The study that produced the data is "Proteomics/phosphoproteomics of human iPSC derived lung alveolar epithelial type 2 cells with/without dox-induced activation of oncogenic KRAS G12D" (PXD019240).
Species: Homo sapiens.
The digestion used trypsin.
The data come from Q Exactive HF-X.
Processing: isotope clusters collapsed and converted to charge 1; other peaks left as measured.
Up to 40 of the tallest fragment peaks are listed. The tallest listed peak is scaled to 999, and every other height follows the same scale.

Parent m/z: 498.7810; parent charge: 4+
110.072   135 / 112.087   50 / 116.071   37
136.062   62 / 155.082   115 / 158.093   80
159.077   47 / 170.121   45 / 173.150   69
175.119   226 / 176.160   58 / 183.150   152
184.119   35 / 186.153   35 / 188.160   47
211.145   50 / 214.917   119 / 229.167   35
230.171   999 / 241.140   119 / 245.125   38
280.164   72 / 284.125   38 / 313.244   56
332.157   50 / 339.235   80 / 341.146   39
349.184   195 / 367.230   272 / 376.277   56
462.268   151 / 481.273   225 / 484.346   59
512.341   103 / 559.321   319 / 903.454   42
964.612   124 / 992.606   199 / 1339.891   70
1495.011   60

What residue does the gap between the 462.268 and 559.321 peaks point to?
Here the gap is 97.053, a match for proline (P) with its residue mass of 97.053.

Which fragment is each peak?
175.119 y1
349.184 y3
462.268 y4
559.321 y5
280.164 y5++
903.454 y9
367.230 b1
184.119 b1++
481.273 b2
241.140 b2++
992.606 b5
158.093 y1-NH3
245.125 y2-NH3
332.157 y3-NH3
339.235 a1
964.612 a5
155.082 internal PG
159.077 internal GT
183.150 internal PI-CO
211.145 internal PI
284.125 internal PGE
341.146 internal PGEG
512.341 internal PGK[TMT6plex]
110.072 imm(H)
112.087 imm(R-NH3)
230.171 whole tag

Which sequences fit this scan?
[TMT6plex]-HNPGK[TMT6plex]PGEGTPISSR
Certainty: very high

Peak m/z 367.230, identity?
m/z 367.230, ion b1, the first residue (H), charge 1+.

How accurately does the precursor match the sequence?
m/z calculated: 498.7811. Resulting error: -0.3 ppm.